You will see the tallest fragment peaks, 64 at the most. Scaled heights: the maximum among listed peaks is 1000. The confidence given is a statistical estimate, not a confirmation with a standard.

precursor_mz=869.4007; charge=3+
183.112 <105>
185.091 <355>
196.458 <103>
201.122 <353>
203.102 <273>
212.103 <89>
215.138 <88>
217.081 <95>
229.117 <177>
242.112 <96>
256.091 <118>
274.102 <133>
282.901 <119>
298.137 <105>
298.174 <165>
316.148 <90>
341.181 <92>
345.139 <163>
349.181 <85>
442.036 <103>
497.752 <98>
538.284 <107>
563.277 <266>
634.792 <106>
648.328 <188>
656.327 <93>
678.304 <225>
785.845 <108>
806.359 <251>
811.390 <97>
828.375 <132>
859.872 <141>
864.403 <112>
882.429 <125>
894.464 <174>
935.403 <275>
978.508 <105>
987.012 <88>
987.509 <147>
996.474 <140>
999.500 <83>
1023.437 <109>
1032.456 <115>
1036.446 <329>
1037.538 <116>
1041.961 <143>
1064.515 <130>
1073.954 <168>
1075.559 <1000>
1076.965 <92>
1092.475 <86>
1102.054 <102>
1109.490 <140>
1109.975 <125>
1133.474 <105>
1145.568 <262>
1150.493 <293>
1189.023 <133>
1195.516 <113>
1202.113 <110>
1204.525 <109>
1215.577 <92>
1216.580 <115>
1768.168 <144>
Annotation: b2+ at 201.12; y9+ at 1036.45; y10+ at 1150.49; y8+ at 935.40; y5+ at 563.28; y7+ at 806.36; y6+ at 678.30; int NTE at 345.14; int DSA at 274.10; int DSA-H2O at 256.09; y10-NH3+ at 1133.47; b2-H2O+ at 183.11; b21-H2O++ at 1092.48
Possible identities:
1) SLFGQSPHSSNSNLNTEQDSATER [strong, 90%]
Modifications: none
Elemental formula: C105H164N34O44
Share of listed intensity explained: 27%
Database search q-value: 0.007
Species: Sparus aurata

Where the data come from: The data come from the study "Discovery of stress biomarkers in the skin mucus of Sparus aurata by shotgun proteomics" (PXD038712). The material is from Sparus aurata. Skin mucus diluted, solubilised with DTT/EDTA buffer, cleaned up with a 2D clean-up kit, SP3 preparation, trypsin/LysC digestion; nanoLC C18 (50 cm) on Q Exactive, positive DDA top-10 HCD. Sample details: material: skin mucus; treatment: hypoxia. Enzyme: trypsin. The spectra were recorded on Q Exactive.